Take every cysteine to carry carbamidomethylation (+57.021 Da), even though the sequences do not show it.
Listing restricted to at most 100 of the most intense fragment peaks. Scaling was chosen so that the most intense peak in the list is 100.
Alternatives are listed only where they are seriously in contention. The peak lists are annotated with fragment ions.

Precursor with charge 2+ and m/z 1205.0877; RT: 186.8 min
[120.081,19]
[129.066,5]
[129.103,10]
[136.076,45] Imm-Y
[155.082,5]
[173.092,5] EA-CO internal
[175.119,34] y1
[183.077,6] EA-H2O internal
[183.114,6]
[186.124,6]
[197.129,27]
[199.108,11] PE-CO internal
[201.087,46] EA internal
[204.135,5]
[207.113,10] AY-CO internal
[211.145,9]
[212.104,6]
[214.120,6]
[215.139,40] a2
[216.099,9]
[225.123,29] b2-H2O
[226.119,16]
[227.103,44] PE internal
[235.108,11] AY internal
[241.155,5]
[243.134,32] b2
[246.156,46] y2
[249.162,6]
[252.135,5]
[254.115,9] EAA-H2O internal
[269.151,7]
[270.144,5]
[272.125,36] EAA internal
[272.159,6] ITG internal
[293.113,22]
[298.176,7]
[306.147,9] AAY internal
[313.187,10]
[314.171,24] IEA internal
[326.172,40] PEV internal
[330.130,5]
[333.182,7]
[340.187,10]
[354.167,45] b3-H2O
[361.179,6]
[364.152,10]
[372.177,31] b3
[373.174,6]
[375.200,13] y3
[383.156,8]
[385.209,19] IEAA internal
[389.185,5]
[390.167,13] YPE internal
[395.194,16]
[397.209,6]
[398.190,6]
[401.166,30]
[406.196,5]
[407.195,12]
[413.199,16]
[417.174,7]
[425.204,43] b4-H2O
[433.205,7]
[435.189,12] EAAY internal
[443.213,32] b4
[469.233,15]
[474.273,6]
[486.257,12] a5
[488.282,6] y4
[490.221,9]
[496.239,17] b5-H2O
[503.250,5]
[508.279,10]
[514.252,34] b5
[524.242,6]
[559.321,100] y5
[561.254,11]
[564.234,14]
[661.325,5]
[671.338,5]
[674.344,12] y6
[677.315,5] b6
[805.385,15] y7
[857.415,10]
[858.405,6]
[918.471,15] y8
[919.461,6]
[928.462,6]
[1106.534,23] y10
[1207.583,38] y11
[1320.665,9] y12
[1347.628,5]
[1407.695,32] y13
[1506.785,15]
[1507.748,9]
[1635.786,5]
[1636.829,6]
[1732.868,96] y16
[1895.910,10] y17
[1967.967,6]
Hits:
* EIEAAYPEVSITGMLMDAIEAR (prob. 0.99)
PTMs: none
Molecular formula: C104H169N25O36S2
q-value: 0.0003
From protein: Glutathione synthetase (gshB, B4EUS2)
Location: 292-313
Neutral mass: 2408.161 Da
Residues whose order the peaks leave open: E1-I2, P7-V9, G13-M14

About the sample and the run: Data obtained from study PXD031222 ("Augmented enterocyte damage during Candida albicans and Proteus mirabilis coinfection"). Organisms in this study: Candida albicans and Proteus mirabilis HI4320. Sample conditions: strain: HI4320; medium: KBM cell culture medium; treatment: none (unconditioned medium); time: 5 h. Proteolytic enzyme: trypsin. These spectra were measured on Q Exactive HF.